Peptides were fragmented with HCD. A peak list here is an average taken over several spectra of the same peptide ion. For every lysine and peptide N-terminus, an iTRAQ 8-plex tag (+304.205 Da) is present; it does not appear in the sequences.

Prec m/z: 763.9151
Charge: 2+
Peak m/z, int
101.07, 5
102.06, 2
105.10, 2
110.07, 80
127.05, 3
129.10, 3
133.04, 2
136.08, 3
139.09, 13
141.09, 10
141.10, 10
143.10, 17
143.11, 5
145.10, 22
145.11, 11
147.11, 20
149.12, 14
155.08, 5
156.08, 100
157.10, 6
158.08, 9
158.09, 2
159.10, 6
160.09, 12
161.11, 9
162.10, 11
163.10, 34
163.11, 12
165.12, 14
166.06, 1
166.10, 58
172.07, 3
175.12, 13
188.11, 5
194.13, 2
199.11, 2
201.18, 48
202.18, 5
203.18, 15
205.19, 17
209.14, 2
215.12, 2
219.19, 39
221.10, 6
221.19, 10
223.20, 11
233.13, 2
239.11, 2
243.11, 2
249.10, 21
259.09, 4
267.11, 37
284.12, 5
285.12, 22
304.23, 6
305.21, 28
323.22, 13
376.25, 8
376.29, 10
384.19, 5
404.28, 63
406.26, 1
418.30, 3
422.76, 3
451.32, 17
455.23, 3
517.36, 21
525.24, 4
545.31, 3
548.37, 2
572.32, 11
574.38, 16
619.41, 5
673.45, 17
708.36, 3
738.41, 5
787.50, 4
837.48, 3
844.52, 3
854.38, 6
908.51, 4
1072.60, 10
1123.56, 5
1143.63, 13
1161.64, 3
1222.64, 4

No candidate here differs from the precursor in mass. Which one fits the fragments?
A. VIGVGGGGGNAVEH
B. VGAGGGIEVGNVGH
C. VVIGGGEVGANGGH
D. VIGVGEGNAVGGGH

VIGVGGGGGNAVEH, option A. b and y ions matched: 14 for A, 3 for B, 8 for C and 7 for D.

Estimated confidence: very high
Annotation: 156.08 y1 | 285.12 y2 | 384.19 y3 | 455.23 y4 | 854.38 y10 | 1123.56 y13 | 404.28 b1 | 517.36 b2 | 574.38 b3 | 673.45 b4 | 787.50 b6 | 844.52 b7 | 1072.60 b10 | 1143.63 b11 | 267.11 y2-H2O | 376.29 a1 | 172.07 int. GGG | 243.11 int. GNA | 102.06 immonium E | 110.07 immonium H | 305.21 intact tag